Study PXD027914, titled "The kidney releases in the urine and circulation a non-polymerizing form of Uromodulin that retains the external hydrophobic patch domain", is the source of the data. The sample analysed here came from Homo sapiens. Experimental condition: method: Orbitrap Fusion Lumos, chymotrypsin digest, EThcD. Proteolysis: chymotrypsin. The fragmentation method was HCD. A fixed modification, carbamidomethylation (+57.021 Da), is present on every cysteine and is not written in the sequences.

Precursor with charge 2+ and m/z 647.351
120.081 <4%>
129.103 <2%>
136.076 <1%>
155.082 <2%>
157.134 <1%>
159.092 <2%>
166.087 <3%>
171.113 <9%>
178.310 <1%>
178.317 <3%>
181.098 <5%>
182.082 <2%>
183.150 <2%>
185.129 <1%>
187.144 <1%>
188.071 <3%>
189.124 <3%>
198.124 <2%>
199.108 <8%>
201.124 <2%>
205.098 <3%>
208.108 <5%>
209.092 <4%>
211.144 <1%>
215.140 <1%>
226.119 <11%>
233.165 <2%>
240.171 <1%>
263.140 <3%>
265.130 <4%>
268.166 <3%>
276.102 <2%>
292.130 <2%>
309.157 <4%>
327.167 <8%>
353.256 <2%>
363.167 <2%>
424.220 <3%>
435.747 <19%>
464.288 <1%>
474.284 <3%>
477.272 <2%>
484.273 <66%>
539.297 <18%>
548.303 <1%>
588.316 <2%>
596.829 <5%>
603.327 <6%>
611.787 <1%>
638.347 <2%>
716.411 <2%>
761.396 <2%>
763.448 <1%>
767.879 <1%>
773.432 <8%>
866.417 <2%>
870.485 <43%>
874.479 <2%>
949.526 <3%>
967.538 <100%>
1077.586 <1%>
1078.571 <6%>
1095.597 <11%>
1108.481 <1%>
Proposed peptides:
1. TPQPPGLERLW (firm)
Modifications: none
Elemental formula: C60H92N16O16
Explained intensity: 83%
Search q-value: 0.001
Protein match: Insulin-like growth factor-binding protein complex acid labile subunit (IGFALS, P35858)
Residues: 522-532
Peaks accounted for: 967.538 (y8), 484.273 (y8^2+), 870.485 (y7), 435.747 (y7^2+), 539.297 (y9-H2O^2+), 226.119 (int. PQ), 1095.597 (y9), 171.113 (a2), 199.108 (b2), 327.167 (b3), 773.432 (y6), 1078.571 (y9-NH3), 603.327 (y4), 181.098 (b2-H2O), 596.829 (y10^2+), 309.157 (b3-H2O), 424.220 (b4), 205.098 (y1), 474.284 (y3), 949.526 (y8-H2O), 268.166 (int. PGL), 198.124 (int. PQ-CO), 716.411 (y5), 155.082 (int. PG), 159.092 (imm. W), 638.347 (prec-H2O^2+), 588.316 (y10-NH3^2+), 1077.586 (y9-H2O), 548.303 (y9^2+)